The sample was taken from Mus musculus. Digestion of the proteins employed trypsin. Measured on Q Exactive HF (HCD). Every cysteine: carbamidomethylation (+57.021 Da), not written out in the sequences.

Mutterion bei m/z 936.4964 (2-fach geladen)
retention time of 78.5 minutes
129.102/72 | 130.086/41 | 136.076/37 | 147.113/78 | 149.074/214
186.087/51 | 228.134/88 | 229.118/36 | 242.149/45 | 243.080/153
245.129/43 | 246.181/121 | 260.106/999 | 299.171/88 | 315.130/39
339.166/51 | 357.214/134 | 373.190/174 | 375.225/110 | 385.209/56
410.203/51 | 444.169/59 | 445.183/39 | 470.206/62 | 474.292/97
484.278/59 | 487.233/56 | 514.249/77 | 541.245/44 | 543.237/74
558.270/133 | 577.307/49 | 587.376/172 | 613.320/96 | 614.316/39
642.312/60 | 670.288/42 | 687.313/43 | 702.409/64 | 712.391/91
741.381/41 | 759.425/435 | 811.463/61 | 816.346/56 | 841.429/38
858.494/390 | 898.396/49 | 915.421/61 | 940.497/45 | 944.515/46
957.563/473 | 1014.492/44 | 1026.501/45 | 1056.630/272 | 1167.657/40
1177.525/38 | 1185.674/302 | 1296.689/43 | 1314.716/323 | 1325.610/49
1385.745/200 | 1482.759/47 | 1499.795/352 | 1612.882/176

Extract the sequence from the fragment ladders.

Given a precursor m/z of 936.4964 and a charge of 2+, the neutral mass equals 1870.978 Da.

The y-ion series, read from the C-terminus, with a start of 19.018 (water plus a proton):
y1 147.113: +128.095 = K
y2 246.181: +99.068 = V
y3 375.225: +129.044 = E
y4 474.292: +99.067 = V
y5 587.376: +113.084 = L/I
y6 702.409: +115.033 = D
y7 759.425: +57.016 = G
y8 858.494: +99.069 = V
y9 957.563: +99.069 = V
y10 1056.630: +99.067 = V
y11 1185.674: +129.044 = E
y12 1314.716: +129.042 = E
y13 1385.745: +71.029 = A
y14 1499.795: +114.050 = N
y15 1612.882: +113.087 = L/I
The last y ion falls 259.10 short of MH+, which corresponds to a gap that fits C(+57.02) + V, or M + Q (order open)

b ladder (N-terminus first), start = proton (1.007):
b2 260.106: +259.099 = a gap that fits C(+57.02) + V, or M + Q (order open)
b3 373.190: +113.084 = L/I
b4 487.233: +114.043 = N
b5 558.270: +71.037 = A
b6 687.313: +129.043 = E
b8 915.421: +228.108 = a gap that fits D + L/I, or E + V, or M + P (order open)
b9 1014.492: +99.071 = V

That gives <gap 259.099>LNAEEVVVGDLVEVK; these steps do not settle the rest. L is written for L/I.

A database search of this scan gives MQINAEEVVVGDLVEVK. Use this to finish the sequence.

259.099: MQ, 259.099 by calculation
Whole peptide: calculated 1870.971 Da, measured 1870.978.

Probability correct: 99%
Matched peaks: 129.102 (y1-H2O+), 130.086 (y1-NH3+), 147.113 (y1+), 186.087 (int NA), 228.134 (int IN), 229.118 (int EV), 242.149 (int QI), 243.080 (b2-NH3+), 246.181 (y2+), 260.106 (b2+), 299.171 (int INA), 315.130 (int NAE), 357.214 (y3-H2O+), 373.190 (b3+), 375.225 (y3+), 385.209 (int VGDL), 470.206 (b4-NH3+), 474.292 (y4+), 487.233 (b4+), 541.245 (b5-NH3+), 558.270 (b5+), 587.376 (y5+), 670.288 (b6-NH3+), 687.313 (b6+), 702.409 (y6+), 759.425 (y7+), 858.494 (y8+), 898.396 (b8-NH3+), 915.421 (b8+), 957.563 (y9+), 1014.492 (b9+), 1056.630 (y10+), 1167.657 (y11-H2O+), 1185.674 (y11+), 1314.716 (y12+), 1385.745 (y13+), 1482.759 (y14-NH3+), 1499.795 (y14+), 1612.882 (y15+)